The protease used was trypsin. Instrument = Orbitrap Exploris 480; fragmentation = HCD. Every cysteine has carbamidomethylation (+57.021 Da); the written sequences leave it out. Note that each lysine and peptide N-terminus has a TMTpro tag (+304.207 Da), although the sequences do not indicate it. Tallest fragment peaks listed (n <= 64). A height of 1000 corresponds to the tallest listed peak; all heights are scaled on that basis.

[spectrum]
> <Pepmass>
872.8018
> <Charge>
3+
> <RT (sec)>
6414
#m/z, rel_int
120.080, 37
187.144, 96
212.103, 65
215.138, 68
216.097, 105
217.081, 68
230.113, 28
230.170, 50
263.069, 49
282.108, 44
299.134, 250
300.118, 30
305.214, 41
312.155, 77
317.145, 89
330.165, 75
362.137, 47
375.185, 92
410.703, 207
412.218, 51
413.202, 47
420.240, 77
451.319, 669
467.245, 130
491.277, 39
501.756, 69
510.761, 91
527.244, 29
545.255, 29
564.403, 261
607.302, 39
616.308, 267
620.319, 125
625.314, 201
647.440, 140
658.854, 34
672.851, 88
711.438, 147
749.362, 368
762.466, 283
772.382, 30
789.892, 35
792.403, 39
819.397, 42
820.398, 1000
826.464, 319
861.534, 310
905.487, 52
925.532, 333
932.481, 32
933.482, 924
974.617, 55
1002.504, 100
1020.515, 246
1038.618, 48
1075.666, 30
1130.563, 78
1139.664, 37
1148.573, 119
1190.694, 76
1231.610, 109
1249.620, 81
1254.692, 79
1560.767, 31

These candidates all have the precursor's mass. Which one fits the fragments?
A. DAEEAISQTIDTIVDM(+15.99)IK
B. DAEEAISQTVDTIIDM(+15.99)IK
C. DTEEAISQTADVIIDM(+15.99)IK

Candidate A. Counting the matched b and y ions gives 17 for A, 13 for B and 5 for C.

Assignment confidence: 99%
Assigned peaks: 187.144 TI-CO internal, 212.103 QT-H2O internal, 215.138 TI internal, 216.097 SQ internal, 217.081 DT internal, 230.113 QT internal, 263.069 DM(+15.99) internal, 299.134 SQT-H2O internal, 305.214 whole tag, 312.155 TID-H2O internal, 317.145 SQT internal, 330.165 TID internal, 362.137 VDM(+15.99) internal, 420.240 b1, 451.319 y1, 491.277 b2, 564.403 y2, 620.319 b3, 647.440 y3-CH4SO, 711.438 y3, 749.362 b4, 762.466 y4-CH4SO, 792.403 a5, 820.398 b5, 826.464 y4, 861.534 y5-CH4SO, 905.487 a6, 925.532 y5, 933.482 b6, 974.617 y6-CH4SO, 1002.504 b7-H2O, 1020.515 b7, 1038.618 y6, 1075.666 y7-CH4SO, 1130.563 b8-H2O, 1139.664 y7, 1148.573 b8, 1190.694 y8-CH4SO, 1231.610 b9-H2O, 1249.620 b9, 1254.692 y8, 1560.767 b12-H2O